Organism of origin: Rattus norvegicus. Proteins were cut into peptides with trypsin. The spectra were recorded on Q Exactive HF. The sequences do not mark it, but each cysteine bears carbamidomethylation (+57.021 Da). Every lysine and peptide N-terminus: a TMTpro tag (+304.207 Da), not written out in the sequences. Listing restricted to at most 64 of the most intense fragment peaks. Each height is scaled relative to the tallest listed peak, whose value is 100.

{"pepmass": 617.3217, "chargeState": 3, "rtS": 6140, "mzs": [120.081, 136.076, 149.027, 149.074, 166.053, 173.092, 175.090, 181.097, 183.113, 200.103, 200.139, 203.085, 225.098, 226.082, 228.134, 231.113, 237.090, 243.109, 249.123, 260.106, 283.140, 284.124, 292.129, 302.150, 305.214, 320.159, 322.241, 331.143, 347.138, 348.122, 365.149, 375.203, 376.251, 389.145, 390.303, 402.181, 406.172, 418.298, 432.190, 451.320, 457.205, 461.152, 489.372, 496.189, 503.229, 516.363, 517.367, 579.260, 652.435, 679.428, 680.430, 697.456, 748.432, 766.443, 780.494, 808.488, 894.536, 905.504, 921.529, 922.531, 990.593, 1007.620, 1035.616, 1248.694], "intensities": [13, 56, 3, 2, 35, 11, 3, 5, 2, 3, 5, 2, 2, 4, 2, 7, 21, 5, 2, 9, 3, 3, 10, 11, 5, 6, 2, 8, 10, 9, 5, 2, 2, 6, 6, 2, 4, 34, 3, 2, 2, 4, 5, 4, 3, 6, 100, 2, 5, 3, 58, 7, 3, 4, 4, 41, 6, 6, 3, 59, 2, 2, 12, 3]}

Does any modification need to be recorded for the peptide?
Yes, this peptide carries oxidation on M13.

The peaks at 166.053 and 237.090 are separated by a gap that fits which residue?
The difference is 71.037, which corresponds to alanine (A), residue mass 71.037.

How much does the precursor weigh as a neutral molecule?
1848.943 Da, obtained as 3 × (m/z − 1.00728).

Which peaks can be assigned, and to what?
y_1 +M[Oxidation] 166.053; y_2 +A 237.090; y_3 +Q 365.149; y_4 +M 496.189; b_1 +L 418.298; b_2 +V 517.367; b_3 +Y 680.430; b_4 +Q 808.488; b_5 +N 922.531; b_6 +I 1035.616; y_2-CH4SO 173.092; y_3-H2O 347.138; y_3-NH3 348.122; y_4-CH4SO 432.190; y_5-CH4SO 503.229; b_5-NH3 905.504; a_1 390.303; a_2 489.372; a_3 652.435; a_4 780.494; a_5 894.536; a_6 1007.620; internal AM-CO 175.090; internal QA 200.103; internal NI-CO 200.139; internal AM 203.085; internal NI 228.134; internal FT-H2O 231.113; internal QN 243.109; internal FT 249.123; internal MQ 260.106; internal YQ 292.129; internal FTA-H2O 302.150; internal FTA 320.159; internal AMQ 331.143; internal NIF 375.203; internal AMQA 402.181; internal YQN 406.172; immonium F 120.081; immonium Y 136.076; tag ion 305.214

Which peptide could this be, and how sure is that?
{"LVYQNIFTAMQAM[Oxidation]": 0.99}

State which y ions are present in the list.
y1, y2, y3 and y4.